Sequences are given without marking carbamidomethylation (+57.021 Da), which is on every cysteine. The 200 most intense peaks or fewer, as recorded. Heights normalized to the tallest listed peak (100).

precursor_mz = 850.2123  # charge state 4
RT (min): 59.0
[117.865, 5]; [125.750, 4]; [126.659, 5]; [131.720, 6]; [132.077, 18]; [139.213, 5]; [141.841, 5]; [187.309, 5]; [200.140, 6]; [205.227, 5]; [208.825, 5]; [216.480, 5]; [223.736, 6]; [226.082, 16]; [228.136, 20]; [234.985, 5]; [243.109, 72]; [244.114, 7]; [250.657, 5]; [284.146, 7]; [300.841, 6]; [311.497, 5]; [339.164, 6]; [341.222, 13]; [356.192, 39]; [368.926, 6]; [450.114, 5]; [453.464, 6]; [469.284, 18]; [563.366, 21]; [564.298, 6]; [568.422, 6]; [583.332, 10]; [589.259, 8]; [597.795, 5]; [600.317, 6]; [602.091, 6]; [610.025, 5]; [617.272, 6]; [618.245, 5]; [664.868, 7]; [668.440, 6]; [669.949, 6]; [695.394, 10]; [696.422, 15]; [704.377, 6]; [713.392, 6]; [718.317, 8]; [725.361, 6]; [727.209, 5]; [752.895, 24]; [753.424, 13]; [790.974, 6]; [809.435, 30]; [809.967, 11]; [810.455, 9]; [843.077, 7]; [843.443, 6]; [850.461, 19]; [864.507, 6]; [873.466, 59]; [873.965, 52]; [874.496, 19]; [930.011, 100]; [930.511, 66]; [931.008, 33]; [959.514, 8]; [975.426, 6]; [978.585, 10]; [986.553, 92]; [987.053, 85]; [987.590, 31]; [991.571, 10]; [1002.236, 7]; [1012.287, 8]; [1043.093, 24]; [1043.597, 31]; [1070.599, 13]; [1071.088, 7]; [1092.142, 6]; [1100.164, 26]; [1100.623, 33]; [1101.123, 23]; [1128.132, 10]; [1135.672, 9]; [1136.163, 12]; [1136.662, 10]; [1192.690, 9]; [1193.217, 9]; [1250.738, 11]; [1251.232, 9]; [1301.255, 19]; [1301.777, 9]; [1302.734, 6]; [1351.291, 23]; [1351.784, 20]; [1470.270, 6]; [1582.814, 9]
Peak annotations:
563.366,y4
752.895,y13++
809.435,y14++
873.466,y15++
930.011,y16++
986.553,y17++
1043.093,y18++
243.109,b2
356.192,b3
200.140,y3-NH3++
226.082,b2-NH3
339.164,b3-NH3
228.136,int. LN
244.114,b2 13C
873.965,y15++ 13C
930.511,y16++ 13C
931.008,y16++ 13C2
987.053,y17++ 13C
1043.597,y18++ 13C
Peptide candidates:
#1 NQILNLTTDNANILLQIDNARLAADDFRLK at M+1 (prob. 0.75)
#2 NQILNLTTDNAN[Deamidated]ILLQIDNARLAADDFRLK (prob. 0.10)
#3 something unlisted (prob. 0.15)
A deamidated peptide is hard to tell from a heavier isotope of the unmodified one.
Protein match: Keratin, type I cytoskeletal 10 (KRT10, P13645)
Protein's organism: Homo sapiens
Neutral mass: 3396.820 Da (M+1 peak)

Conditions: Sample: Homo sapiens. Digestion protease: trypsin. Precursors were fragmented using HCD.